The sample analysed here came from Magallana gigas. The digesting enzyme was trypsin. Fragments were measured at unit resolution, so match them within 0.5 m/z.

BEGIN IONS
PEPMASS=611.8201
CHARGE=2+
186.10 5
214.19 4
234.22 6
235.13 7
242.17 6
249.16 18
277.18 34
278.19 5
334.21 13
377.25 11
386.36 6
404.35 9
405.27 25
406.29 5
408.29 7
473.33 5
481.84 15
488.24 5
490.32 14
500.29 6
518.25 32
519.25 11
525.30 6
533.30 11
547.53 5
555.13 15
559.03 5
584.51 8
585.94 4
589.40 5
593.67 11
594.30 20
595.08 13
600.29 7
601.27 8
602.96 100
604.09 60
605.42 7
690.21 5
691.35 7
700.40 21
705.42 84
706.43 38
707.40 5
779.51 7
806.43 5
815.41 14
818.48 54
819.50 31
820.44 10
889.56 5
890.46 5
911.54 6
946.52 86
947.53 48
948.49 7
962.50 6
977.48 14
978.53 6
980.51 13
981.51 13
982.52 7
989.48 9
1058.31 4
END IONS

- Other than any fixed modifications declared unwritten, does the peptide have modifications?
  None.

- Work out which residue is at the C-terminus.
  That is lysine (K).

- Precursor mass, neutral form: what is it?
  1221.626 Da [(m/z − 1.00728) × 2].

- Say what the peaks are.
  234.22 -> y2; 249.16 -> a2; 277.18 -> b2; 334.21 -> b3; 377.25 -> a4; 386.36 -> y4-H2O; 404.35 -> y4; 405.27 -> b4; 406.29 -> b4 isotope; 490.32 -> a5; 500.29 -> b5-H2O; 518.25 -> b5; 519.25 -> b5 isotope; 533.30 -> y5; 601.27 -> b6-H2O; 602.96 -> p-H2O 2+; 705.42 -> y7; 706.43 -> y7 isotope; 818.48 -> y8; 889.56 -> y9; 890.46 -> b9; 946.52 -> y10; 947.53 -> y10 isotope; 989.48 -> b10

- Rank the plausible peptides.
  FEGAITAEAVSK
Assignment confidence: near certain, 99%

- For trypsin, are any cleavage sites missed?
  No missed sites.